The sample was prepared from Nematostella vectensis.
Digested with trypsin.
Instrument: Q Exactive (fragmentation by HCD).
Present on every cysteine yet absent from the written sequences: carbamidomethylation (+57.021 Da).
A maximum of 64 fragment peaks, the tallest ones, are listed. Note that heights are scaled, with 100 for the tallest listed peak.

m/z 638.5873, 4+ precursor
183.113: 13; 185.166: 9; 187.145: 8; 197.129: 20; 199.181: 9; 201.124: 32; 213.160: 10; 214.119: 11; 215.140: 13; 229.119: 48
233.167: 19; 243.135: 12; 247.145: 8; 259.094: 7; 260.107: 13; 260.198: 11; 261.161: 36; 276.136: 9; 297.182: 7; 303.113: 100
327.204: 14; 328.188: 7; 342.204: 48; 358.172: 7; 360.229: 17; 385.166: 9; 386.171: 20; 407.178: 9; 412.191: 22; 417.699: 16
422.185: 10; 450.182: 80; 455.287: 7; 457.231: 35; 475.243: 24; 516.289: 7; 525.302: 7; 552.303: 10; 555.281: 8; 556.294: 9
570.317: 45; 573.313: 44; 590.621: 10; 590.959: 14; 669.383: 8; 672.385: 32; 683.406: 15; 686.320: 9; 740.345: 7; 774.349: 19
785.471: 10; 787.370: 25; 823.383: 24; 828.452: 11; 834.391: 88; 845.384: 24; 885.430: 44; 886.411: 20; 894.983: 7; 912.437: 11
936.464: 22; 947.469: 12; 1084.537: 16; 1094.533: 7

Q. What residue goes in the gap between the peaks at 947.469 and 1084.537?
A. Measured gap 137.068 versus residue mass 137.059: a match to histidine (H).

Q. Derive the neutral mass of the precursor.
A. 2550.320 Da, which is the difference m/z − 1.00728 multiplied by 4.

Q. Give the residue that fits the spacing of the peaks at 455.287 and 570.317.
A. Gap 115.030: aspartate (D), residue mass 115.027.

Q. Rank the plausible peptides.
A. IDLLDLVPVTEQMHIPFDYHR
Chance of being right: 99%

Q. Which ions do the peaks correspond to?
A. 201.12 (a2), 229.12 (b2), 328.19 (int. DLV), 342.20 (b3), 417.70 (y6++), 455.29 (b4), 457.23 (y3-H2O), 475.24 (y3), 552.30 (b5-H2O), 555.28 (int. PVTEQ), 570.32 (b5), 590.62 (y14+++), 590.96 (y14+++ M+1), 683.41 (b6), 686.32 (int. PVTEQM), 787.37 (y12++), 834.39 (y6), 885.43 (y14++), 947.47 (y7), 1084.54 (y8)

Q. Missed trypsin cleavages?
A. Zero.